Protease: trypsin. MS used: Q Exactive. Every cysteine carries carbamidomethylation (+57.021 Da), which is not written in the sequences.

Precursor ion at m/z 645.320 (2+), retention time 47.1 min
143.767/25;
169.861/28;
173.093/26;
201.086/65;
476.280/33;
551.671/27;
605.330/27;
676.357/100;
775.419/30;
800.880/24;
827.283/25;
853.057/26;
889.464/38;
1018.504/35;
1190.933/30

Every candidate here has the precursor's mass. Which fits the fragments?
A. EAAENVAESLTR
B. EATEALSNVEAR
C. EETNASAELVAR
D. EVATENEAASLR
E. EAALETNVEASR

Answer: A
How many b and y ions does each candidate match? 7 for A, 1 for B, 0 for C, 0 for D and 2 for E.

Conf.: 99%
Marked peaks:
- a2, 173.093
- b2, 201.086
- y4, 476.280
- y5, 605.330
- y6, 676.357
- y7, 775.419
- y8, 889.464
- y9, 1018.504